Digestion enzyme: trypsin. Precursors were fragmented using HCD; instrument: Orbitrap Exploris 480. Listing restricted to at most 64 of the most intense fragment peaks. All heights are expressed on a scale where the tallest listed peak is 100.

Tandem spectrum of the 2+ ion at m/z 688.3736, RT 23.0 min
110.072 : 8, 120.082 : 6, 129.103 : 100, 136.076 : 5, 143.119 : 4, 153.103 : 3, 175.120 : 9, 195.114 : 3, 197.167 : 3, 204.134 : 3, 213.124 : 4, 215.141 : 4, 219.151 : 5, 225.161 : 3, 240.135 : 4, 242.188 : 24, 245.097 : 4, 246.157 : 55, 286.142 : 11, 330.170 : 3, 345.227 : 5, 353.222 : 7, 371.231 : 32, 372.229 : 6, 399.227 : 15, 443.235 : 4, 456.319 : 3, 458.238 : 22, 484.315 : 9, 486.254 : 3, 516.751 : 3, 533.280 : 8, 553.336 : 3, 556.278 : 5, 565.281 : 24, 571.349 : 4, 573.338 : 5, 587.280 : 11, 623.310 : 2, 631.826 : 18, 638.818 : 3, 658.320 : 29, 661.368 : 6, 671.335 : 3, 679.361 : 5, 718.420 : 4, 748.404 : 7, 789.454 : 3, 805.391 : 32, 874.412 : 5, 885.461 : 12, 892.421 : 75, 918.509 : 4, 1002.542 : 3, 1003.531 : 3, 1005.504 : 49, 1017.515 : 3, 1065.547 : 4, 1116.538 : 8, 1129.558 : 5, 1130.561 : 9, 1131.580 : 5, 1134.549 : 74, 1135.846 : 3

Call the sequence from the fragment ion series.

Precursor m/z = 688.3736, charge = 2+, neutral mass = 1374.733 Da.

y ions: C-terminus first, starting mass water plus a proton (19.018):
y1 175.120: +156.102 = R
y2 246.157: +71.037 = A
y4 458.238: +212.081 = a gap consistent with D + P
y5 587.280: +129.042 = E
y6 658.320: +71.040 = A
y7 805.391: +147.071 = F
y8 892.421: +87.030 = S
y9 1005.504: +113.083 = L/I
y10 1134.549: +129.045 = E
Remainder from the last y ion to MH+: 241.19 = a gap consistent with K + L/I

b fragments, read from the N-terminus, starting with one proton (1.007):
b2 242.188: +241.181 = a gap consistent with K + L/I
b3 371.231: +129.043 = E
b4 484.315: +113.084 = L/I
b5 571.349: +87.034 = S
b6 718.420: +147.071 = F
b7 789.454: +71.034 = A

Reading, N- to C-terminus: <gap 241.181>ELSFAE<gap 212.081>AR (unresolved stretches are given as masses). I and L are not distinguished.

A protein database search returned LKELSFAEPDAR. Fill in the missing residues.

241.181 = LK (calculated 241.179)
212.081 = PD (calculated 212.080)
Whole peptide: calculated 1374.714 Da, measured 1374.733.

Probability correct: 90%
Interpreted peaks: 175.120 -> y_1, 246.157 -> y_2, 458.238 -> y_4, 587.280 -> y_5, 658.320 -> y_6, 805.391 -> y_7, 892.421 -> y_8, 1005.504 -> y_9, 1134.549 -> y_10, 631.826 -> y_11++, 242.188 -> b_2, 371.231 -> b_3, 484.315 -> b_4, 571.349 -> b_5, 718.420 -> b_6, 789.454 -> b_7, 874.412 -> y_8-H2O, 1116.538 -> y_10-H2O, 623.310 -> y_11-NH3++, 225.161 -> b_2-NH3, 353.222 -> b_3-H2O, 553.336 -> b_5-H2O, 456.319 -> a_4, 679.361 -> parent-H2O++, 330.170 -> internal ELS, 120.082 -> immonium F